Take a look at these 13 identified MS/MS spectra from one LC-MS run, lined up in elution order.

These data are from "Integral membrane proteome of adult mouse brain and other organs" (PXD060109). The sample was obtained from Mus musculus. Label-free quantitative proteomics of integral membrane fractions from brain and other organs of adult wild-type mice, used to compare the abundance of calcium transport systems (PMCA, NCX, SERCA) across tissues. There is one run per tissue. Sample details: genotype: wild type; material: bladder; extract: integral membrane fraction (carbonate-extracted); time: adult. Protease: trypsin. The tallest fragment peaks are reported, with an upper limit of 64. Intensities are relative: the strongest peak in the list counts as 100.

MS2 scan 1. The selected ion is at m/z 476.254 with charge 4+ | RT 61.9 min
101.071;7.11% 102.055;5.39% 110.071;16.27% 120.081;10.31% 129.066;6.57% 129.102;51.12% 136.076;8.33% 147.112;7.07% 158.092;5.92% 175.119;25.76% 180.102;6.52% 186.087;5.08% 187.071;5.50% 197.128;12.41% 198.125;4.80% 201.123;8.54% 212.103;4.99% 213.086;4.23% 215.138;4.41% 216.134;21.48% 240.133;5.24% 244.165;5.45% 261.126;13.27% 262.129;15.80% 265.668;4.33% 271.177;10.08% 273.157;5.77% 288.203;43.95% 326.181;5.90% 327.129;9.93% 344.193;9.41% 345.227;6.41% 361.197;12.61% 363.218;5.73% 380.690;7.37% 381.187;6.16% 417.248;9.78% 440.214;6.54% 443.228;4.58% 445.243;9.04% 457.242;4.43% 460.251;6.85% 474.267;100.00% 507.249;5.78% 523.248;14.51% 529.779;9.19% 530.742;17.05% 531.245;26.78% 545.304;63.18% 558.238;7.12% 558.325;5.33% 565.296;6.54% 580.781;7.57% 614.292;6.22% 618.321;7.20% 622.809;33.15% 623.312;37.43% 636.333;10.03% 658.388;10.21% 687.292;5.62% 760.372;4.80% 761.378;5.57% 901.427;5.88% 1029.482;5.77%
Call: SKQTLEKENADLAGELR
Confidence in the match: firm, 99%
Intensity explained: 58%
Ions assigned: y4 474.267; y5 545.304; y2 288.203; b11++ M+1 623.312; b11++ 622.809; y1 175.119; b2 216.134; TL-H2O internal 197.128; y6 658.388; y2-NH3 271.177; y3 417.248; b3 344.193; b9++ 529.779; b4 445.243; Q immonium 101.071; AG internal 129.066; b10++ 565.296; b11-NH3++ 614.292; y1-NH3 158.092; b3-H2O 326.181; y5++ 273.157; AD internal 187.071; E immonium 102.055; b5 558.325; NA internal 186.087; b2-H2O 198.125; KENA internal 443.228; y4-NH3 457.242; TL internal 215.138

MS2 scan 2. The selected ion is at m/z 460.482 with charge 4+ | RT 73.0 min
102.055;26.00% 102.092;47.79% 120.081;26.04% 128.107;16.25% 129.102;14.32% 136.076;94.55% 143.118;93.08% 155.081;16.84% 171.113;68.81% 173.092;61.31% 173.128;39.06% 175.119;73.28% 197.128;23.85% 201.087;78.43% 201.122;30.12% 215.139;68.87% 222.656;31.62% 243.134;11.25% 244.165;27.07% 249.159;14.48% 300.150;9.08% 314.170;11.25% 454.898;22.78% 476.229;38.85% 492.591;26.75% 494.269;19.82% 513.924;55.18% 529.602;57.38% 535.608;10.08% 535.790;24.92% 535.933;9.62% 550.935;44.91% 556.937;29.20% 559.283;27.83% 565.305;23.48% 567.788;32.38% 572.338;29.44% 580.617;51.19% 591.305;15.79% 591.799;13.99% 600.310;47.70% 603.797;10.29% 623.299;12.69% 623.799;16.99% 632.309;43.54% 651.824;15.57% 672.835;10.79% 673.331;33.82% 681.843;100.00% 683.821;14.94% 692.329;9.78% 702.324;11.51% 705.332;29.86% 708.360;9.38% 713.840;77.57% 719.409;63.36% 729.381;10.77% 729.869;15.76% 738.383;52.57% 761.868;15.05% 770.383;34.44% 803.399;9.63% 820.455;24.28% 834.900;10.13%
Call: VAELYEEEM(ox)RELRR
Confidence in the match: firm, 99%
Intensity explained: 60%
Ions assigned: y10-CH4SO++ 681.843; Y immonium 136.076; a2 143.118; AE internal 201.087; y10++ 713.840; y1 175.119; EL-CO internal 215.139; b2 171.113; AE-CO internal 173.092; y11+++ 513.924; y11-CH4SO++ 738.383; y13+++ 580.617; y9-CH4SO++ 600.310; y9++ 632.309; y10+++ 476.229; y11++ 770.383; y8++ 567.788; y3++ 222.656; y12+++ 556.937; E immonium 102.055; y8-CH4SO++ 535.790; y9-NH3++ 623.799; y11-NH3++ 761.868; y9-H2O++ 623.299; EL internal 243.134; AEL internal 314.170; y12++ 834.900

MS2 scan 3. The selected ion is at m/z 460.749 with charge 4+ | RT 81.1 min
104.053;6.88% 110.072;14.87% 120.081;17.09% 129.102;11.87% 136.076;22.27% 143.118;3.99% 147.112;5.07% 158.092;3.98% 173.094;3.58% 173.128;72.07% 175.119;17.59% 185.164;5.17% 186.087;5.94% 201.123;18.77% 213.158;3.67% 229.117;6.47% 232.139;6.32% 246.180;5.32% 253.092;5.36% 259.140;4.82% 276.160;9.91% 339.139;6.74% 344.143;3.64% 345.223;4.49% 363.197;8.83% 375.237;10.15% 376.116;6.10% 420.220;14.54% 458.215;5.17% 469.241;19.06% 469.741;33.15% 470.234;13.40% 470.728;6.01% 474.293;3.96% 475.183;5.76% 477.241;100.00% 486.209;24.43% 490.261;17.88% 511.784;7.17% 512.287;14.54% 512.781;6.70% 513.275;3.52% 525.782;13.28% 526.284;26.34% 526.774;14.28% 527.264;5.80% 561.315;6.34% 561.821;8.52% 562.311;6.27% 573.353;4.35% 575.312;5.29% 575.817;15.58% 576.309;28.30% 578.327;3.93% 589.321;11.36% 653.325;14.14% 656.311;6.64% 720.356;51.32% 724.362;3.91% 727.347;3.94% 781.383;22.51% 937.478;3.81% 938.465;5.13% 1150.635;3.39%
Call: MDKAQIHDLVLVGGSTR
Confidence in the match: good, 90%
Intensity explained: 24%
Ions assigned: y5 477.241; y6 576.309; y1 175.119; H immonium 110.072; y4 420.220; y3 363.197; M immonium 104.053; y2-NH3 259.140; y1-NH3 158.092

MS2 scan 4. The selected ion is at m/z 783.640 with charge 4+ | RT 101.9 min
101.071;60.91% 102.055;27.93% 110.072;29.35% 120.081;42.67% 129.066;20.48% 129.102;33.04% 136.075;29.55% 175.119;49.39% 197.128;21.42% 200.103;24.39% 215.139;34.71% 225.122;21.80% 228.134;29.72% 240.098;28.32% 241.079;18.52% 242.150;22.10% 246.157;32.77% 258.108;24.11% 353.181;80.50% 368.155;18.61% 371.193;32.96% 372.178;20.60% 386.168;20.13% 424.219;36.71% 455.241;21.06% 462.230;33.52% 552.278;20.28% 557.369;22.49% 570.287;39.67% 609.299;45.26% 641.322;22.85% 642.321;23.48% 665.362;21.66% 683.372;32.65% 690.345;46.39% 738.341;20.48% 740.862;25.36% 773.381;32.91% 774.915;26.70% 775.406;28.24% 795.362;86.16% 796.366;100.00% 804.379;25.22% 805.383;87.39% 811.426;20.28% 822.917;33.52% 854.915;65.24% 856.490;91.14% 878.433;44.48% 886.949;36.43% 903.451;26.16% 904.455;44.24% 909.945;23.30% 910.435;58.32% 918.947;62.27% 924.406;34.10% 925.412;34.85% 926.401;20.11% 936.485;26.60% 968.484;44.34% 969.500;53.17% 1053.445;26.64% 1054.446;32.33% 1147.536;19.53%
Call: ELQAQLQEQQVQVEM(ox)DM(ox)SKPDLTAALR
Confidence in the match: good, 90%
Intensity explained: 53%
Ions assigned: y8 856.490; y14++ 805.383; b3-H2O 353.181; y15++ 854.915; y16++ 918.947; Q immonium 101.071; y16-NH3++ 910.435; y1 175.119; y17++ 968.484; b5 570.287; b4-H2O 424.219; y16-CH4SO++ 886.949; a2 215.139; y15-CH4SO++ 822.917; b3 371.193; y14-CH4SO++ 773.381; b6 683.372; QV internal 228.134; QE-H2O internal 240.098; a1 102.055; y17-CH4SO++ 936.485; y13++ 740.862; QA internal 200.103; QE internal 258.108; y16-H2O++ 909.945; LQ internal 242.150; b2-H2O 225.122; b6-H2O 665.362; b5-H2O 552.278; b7 811.426; QEQ internal 386.168; QEQ-H2O internal 368.155
Probably mixed in: AFVHWYVGEGM(ox)EEGEFSEAR/3 at m/z 782.68, with y2 246.157; b4 455.241; y4 462.230; y5 609.299; b5 641.322; y6 738.341; y7 795.362; b6 804.379; b7 903.451; y8 924.406; y9 1053.445

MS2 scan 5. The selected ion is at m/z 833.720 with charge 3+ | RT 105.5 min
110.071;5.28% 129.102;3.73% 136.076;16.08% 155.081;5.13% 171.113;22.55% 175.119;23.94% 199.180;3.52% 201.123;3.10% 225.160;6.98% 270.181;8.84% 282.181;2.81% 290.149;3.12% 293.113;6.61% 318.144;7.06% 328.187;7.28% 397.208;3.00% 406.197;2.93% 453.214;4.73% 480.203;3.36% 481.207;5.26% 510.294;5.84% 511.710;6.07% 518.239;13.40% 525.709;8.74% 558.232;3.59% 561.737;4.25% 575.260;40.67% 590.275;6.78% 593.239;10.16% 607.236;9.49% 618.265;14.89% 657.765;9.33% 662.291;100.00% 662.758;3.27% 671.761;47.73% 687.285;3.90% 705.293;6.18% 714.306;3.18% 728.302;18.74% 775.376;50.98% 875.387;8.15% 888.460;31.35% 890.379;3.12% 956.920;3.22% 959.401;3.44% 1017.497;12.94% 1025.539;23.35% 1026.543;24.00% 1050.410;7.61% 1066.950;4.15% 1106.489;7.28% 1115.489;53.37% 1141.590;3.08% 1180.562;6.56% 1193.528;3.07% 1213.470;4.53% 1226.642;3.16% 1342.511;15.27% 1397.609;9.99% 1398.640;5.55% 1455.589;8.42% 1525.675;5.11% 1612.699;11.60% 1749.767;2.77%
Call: LGVPGYYHSQGC(cam)YELISGPMDR
Confidence in the match: firm, 99%
Intensity explained: 63%
Ions assigned: y6 662.291; y19++ 1115.489; y7 775.376; y5 575.260; y8 888.460; y1 175.119; b2 171.113; Y immonium 136.076; PGYYH internal 618.265; y4 518.239; y9 1017.497; y14 1612.699; y12 1397.609; b3 270.181; y15++ 875.387; y19-H2O++ 1106.489; PGY internal 318.144; YE internal 293.113; y10 1180.562; H immonium 110.071; PGYY internal 481.207; PG internal 155.081; y13 1525.675; y5-NH3 558.232; y16++ 956.920; y2 290.149; IS internal 201.123; y21++ 1193.528; YEL internal 406.197; y15 1749.767

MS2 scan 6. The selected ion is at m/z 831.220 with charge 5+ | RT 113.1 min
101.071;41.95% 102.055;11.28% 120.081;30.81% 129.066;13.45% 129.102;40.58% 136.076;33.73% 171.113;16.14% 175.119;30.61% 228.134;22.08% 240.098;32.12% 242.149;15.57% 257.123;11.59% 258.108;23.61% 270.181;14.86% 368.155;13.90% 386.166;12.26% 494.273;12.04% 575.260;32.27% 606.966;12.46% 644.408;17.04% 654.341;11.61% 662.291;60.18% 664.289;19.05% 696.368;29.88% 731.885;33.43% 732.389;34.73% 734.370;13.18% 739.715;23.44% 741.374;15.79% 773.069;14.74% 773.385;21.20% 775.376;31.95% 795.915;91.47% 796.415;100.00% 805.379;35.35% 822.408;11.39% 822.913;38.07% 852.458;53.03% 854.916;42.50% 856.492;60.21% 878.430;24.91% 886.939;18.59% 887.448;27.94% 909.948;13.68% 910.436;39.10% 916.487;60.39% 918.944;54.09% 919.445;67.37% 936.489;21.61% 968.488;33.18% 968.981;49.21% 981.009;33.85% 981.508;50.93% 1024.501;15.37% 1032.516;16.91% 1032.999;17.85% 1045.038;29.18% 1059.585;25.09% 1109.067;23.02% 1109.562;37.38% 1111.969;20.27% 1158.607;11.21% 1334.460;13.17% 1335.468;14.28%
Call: KVHEEEIRELQAQLQEQQVQVEM(ox)DM(ox)SKPDLTAALR
Confidence in the match: good, 90%
Intensity explained: 65%
Ions assigned: b13++ M+1 796.415; b13++ 795.915; y16++ M+1 919.445; b15++ 916.487; y8 856.492; y16++ 918.944; b14++ 852.458; b16++ M+1 981.508; y17++ M+1 968.981; y15++ 854.916; Q immonium 101.071; y16-NH3++ 910.436; y15-CH4SO++ 822.913; b18++ M+1 1109.562; y14++ 805.379; b12++ M+1 732.389; b16++ 981.009; b12++ 731.885; y17++ 968.488; y1 175.119; b11++ 696.368; b17++ 1045.038; b18+++ 739.715; b18++ 1109.067; y14-CH4SO++ 773.385; y6 644.408; y18++ 1032.516; QEQ-H2O internal 368.155; y16-H2O++ 909.948; QEQ internal 386.166; b4 494.273; b16+++ 654.341; E immonium 102.055; b19++ 1158.607

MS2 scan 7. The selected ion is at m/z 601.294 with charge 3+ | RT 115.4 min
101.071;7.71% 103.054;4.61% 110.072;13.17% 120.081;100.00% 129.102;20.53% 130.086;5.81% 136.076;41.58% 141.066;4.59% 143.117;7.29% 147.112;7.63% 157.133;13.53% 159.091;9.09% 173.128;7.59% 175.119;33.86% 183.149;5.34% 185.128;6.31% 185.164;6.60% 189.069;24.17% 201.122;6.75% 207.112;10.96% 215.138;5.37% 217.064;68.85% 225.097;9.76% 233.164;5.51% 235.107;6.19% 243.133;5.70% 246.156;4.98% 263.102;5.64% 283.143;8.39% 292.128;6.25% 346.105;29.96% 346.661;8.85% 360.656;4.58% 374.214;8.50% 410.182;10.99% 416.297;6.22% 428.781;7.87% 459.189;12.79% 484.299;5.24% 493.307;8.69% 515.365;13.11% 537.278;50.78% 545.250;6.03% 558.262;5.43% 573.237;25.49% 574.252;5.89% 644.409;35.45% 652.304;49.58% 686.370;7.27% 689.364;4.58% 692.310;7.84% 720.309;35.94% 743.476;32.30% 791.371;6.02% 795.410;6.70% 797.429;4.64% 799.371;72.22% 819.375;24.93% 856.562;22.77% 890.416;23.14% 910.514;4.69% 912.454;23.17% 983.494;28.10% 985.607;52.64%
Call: SHGQYFVALFDYQAR
Confidence in the match: firm, 99%
Intensity explained: 55%
Ions assigned: F immonium 120.081; y6 799.371; y4 537.278; y5 652.304; Y immonium 136.076; b6 720.309; y1 175.119; y8 983.494; b5 573.237; b7 819.375; y7 912.454; b8 890.416; AL-CO internal 157.133; H immonium 110.072; b4 410.182; b2 225.097; y3 374.214; a6 692.310; Q immonium 101.071; AL internal 185.128; QY internal 292.128; FD-CO internal 235.107; FD internal 263.102; y2 246.156; b6++ 360.656

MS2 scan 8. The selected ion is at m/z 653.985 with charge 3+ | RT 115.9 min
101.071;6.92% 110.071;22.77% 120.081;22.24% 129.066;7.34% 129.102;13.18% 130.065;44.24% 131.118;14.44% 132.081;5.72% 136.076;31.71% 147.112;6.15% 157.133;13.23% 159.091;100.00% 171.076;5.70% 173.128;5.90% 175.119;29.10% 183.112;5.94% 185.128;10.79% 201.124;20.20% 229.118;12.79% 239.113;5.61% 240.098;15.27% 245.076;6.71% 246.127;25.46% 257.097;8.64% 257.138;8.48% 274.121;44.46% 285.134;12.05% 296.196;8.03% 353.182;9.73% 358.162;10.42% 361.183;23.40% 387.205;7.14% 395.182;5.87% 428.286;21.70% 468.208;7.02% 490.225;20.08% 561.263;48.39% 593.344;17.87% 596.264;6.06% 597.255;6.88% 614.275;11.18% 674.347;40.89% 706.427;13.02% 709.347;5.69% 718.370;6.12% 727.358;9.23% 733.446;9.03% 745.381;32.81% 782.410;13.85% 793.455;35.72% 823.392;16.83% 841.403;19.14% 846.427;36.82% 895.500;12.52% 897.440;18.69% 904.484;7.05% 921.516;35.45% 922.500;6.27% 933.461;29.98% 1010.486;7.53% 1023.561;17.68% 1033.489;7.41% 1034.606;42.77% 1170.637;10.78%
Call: QQLDELNWSTALAEGER
Confidence in the match: firm, 99%
Intensity explained: 49%
Ions assigned: W immonium 159.091; y5 561.263; y6 674.347; y8 846.427; y7 745.381; y9 933.461; y1 175.119; y3 361.183; LD-CO internal 201.124; y4 490.225; b7 841.403; b7-H2O 823.392; b2-NH3 240.098; AL-CO internal 157.133; LD internal 229.118; b5 614.275; AL internal 185.128; LDE internal 358.162; b3-NH3 353.182; b6 727.358; b4-NH3 468.208; a1 101.071; b5-NH3 597.255; DE internal 245.076; b5-H2O 596.264; b6-H2O 709.347; b2-H2O 239.113
Probably mixed in: LC(cam)LQSIAFISR/2 at m/z 654.36, with b2 274.121; b3 387.205; y6 706.427; y7 793.455; y8 921.516

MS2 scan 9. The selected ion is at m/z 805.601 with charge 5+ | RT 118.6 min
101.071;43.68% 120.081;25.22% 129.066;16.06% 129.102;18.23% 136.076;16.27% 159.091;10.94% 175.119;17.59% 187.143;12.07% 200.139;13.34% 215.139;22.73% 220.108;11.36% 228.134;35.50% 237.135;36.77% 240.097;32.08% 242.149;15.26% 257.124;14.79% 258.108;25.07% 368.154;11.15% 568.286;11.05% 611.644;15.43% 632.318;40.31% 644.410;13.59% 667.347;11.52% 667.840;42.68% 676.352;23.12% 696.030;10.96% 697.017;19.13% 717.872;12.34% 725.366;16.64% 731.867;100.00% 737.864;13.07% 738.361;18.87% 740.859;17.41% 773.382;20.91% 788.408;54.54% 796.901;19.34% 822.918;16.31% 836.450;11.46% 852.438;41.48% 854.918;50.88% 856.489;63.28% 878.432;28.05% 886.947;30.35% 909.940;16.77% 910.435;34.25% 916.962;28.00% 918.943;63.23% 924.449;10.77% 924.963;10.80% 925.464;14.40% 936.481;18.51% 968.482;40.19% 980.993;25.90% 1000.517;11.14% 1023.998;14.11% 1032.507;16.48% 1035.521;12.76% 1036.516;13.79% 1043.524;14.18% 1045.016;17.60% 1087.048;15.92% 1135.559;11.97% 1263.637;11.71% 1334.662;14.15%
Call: VHEEEIRELQAQLQEQQVQVEM(ox)DM(ox)SKPDLTAALR
Confidence in the match: firm, 99%
Intensity explained: 75%
Ions assigned: b12++ 731.867; y8 856.489; y16++ 918.943; b13++ 788.408; y15++ 854.918; Q immonium 101.071; b11++ 667.840; b14++ 852.438; b10++ 632.318; y17++ 968.482; b2 237.135; QV internal 228.134; y16-NH3++ 910.435; QE-H2O internal 240.097; y16-CH4SO++ 886.947; b15++ 916.962; b16++ 980.993; QE internal 258.108; LT internal 215.139; b17+++ 697.017; y17-CH4SO++ 936.481; b17++ 1045.016; y1 175.119; y13++ 740.859; y16-H2O++ 909.940; y18++ 1032.507; y15-CH4SO++ 822.918; b15+++ 611.644; LQ internal 242.149; QQ internal 257.124; b11 1334.662; y18-NH3++ 1023.998; b17-NH3++ 1036.516; y6 644.410; QV-CO internal 200.139; LT-CO internal 187.143; b9 1135.559; b10 1263.637; y12++ 667.347; b9++ 568.286

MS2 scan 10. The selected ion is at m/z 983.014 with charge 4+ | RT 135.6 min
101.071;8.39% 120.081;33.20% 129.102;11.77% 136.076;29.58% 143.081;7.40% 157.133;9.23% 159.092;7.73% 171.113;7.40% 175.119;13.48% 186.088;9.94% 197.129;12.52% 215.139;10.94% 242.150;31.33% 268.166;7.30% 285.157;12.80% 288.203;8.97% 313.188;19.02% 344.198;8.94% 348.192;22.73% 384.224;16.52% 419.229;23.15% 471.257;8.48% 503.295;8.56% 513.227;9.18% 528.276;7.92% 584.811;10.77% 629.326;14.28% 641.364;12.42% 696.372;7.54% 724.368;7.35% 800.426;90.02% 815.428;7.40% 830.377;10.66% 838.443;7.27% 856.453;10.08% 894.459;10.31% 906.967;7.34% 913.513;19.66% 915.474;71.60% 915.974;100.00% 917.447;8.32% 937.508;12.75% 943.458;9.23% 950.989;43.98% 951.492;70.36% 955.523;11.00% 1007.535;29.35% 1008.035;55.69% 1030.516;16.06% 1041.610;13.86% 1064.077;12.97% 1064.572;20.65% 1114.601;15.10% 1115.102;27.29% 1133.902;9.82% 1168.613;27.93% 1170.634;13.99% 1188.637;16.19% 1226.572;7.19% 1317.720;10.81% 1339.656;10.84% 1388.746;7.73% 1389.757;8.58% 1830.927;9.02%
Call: AAVAASGLNTVLEGDGQFTLLAPTNEAFEKIPAETLNR
Confidence in the match: firm, 99%
Intensity explained: 73%
Ions assigned: y16++ M+1 915.974; y7 800.426; y16++ 915.474; y17++ M+1 951.492; y18++ M+1 1008.035; y17++ 950.989; F immonium 120.081; b3 242.150; y18++ 1007.535; y20++ M+1 1115.102; y19++ M+1 1064.572; y8 913.513; b4 313.188; b5 384.224; y20++ 1114.601; y9 1041.610; y1 175.119; y19++ 1064.077; GLN internal 285.157; b11-H2O 937.508; TL-H2O internal 197.129; b8 641.364; b11 955.523; TL internal 215.139; y11 1317.720; b10 856.453; GQ internal 186.088; PTNEA internal 513.227; y12 M+1 1389.757; y4 503.295; b6 471.257; Q immonium 101.071; b7 528.276; y12 1388.746; AV internal 171.113; b2 143.081; y16-NH3++ 906.967; b10-H2O 838.443

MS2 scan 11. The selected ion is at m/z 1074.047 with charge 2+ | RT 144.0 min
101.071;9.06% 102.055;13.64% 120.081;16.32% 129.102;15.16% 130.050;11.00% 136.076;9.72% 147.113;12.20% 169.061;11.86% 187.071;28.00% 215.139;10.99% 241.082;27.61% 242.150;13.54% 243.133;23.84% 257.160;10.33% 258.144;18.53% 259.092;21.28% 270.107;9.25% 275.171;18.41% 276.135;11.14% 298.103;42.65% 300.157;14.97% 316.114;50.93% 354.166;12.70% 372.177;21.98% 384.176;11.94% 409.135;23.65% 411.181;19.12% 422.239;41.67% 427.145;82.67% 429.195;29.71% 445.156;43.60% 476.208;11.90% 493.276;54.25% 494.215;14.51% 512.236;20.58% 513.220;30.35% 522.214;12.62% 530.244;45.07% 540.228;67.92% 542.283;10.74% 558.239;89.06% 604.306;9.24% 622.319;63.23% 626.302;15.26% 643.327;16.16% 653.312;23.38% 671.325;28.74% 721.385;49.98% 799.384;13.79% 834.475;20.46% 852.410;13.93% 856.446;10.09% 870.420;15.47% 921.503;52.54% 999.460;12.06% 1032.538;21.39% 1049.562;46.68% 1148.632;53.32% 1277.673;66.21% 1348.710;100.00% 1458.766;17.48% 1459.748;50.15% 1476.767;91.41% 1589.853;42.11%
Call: EGEELIQAEVQSLVEAFQK
Confidence in the match: firm, 99%
Intensity explained: 89%
Ions assigned: y12 1348.710; y13 1476.767; b5 558.239; b4-H2O 427.145; b5-H2O 540.228; y11 1277.673; y5 622.319; y4 493.276; y10 1148.632; y8 921.503; b3 316.114; y13-NH3 1459.748; y6 721.385; y9 1049.562; a5 530.244; b4 445.156; b3-H2O 298.103; y14 1589.853; y3 422.239; GEEL internal 429.195; b6 671.325; b2 187.071; EE-H2O internal 241.082; EL internal 243.133; b6-H2O 653.312; EEL internal 372.177; y9-NH3 1032.538; EE internal 259.092; y7 834.475; y2-NH3 258.144; y2 275.171; y13-H2O 1458.766; F immonium 120.081; a6 643.327; b8 870.420; y1-H2O 129.102; AEV internal 300.157; b8-H2O 852.410; b7 799.384; a1 102.055; IQ internal 242.150; EEL-H2O internal 354.166; y1 147.113; b9 999.460; b2-H2O 169.061; FQ internal 276.135; EL-CO internal 215.139; y2-H2O 257.160; y5-H2O 604.306; Q immonium 101.071

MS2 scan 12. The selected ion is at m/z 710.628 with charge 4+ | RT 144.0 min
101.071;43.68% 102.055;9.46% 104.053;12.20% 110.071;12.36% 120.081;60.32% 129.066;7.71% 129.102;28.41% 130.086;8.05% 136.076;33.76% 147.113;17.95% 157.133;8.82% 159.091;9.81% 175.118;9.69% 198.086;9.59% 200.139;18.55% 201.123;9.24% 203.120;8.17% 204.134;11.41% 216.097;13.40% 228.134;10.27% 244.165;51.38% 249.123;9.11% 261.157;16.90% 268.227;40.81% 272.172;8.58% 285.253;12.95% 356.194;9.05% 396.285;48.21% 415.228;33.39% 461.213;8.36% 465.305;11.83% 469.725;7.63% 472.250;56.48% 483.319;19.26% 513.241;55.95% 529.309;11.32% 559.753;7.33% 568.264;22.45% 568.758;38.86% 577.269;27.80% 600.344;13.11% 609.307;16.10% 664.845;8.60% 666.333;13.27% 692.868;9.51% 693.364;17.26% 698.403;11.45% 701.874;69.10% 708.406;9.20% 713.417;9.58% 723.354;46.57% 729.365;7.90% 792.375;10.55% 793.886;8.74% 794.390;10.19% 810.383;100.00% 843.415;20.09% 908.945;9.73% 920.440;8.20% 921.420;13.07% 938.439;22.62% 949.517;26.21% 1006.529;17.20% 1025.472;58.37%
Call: NIQLGSLIALMVEEGEDWKQVEIPK
Confidence in the match: good, 90%
Intensity explained: 22%
Ions assigned: y2 244.165; Q immonium 101.071; y1-H2O 129.102; y14++ 843.415; a2 200.139; y1 147.113; M immonium 104.053; b2 228.134; y13++ M+1 794.390; W immonium 159.091; y15++ 908.945; y6 713.417; E immonium 102.055; b7-H2O 708.406; b3 356.194; y13++ 793.886; y11++ 664.845; y1-NH3 130.086; y12++ 729.365

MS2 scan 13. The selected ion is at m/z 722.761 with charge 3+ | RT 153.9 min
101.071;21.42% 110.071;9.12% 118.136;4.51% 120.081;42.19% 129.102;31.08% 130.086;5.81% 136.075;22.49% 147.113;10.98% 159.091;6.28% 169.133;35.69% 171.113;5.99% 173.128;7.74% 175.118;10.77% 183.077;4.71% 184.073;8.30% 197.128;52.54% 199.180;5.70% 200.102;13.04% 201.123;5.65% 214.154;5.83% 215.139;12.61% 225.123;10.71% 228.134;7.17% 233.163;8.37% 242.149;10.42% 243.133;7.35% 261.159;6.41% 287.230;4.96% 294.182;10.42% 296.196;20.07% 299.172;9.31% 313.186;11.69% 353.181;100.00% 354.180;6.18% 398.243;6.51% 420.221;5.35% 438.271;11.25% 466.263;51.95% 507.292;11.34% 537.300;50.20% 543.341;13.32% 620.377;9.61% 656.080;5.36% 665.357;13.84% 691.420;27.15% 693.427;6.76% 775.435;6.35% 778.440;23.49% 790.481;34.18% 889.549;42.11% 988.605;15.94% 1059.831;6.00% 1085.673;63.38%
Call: (pyro)-QIQIAQLFGVPVVVALNVFK
Confidence in the match: firm, 99%
Intensity explained: 80%
Ions assigned: b3 353.181; y10 1085.673; y3++ 197.128; b4 466.263; b5 537.300; F immonium 120.081; y8 889.549; y7 790.481; y1-H2O 129.102; y6 691.420; b7 778.440; Q immonium 101.071; VPV internal 296.196; y9 988.605; b6 665.357; y10++ 543.341; AQ internal 200.102; QIA internal 313.186; y4 507.292; a4 438.271; y1 147.113; b2 225.123; IQ internal 242.149; y2 294.182; y5 620.377; ALN internal 299.172; LF-CO internal 233.163; LN internal 228.134; LF internal 261.159; VA internal 171.113; IQ-CO internal 214.154; y1-NH3 130.086